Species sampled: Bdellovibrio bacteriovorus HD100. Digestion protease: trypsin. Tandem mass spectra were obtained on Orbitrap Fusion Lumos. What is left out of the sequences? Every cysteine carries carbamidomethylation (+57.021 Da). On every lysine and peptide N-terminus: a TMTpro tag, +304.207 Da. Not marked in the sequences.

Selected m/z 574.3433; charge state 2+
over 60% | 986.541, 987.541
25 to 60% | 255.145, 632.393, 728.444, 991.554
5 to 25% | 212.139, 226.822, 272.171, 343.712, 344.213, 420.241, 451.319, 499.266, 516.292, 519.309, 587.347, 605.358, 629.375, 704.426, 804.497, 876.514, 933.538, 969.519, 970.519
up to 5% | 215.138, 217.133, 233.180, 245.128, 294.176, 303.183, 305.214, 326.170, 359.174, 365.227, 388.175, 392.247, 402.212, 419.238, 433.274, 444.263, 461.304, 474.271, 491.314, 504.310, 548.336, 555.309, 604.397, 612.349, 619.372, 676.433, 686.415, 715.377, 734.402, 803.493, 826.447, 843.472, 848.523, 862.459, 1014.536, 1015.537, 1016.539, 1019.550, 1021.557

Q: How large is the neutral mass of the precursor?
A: M = (m/z − 1.00728) × 2 = 1146.672 Da.

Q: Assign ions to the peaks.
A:
272.171  y2
419.238  y3
516.292  y4
629.375  y5
728.444  y6
420.241  b1
519.309  b2
632.393  b3
876.514  b5
255.145  y2-NH3
402.212  y3-NH3
499.266  y4-NH3
612.349  y5-NH3
392.247  a1
491.314  a2
604.397  a3
848.523  a5
305.214  whole tag

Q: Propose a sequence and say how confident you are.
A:
  DVIPFPR (confidence 98%)

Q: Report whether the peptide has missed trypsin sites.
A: Missed cleavages: none.

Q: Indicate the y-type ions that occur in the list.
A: y2, y3, y4, y5 and y6.

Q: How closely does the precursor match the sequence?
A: theoretical_mz=574.3434; error=-0.1 ppm.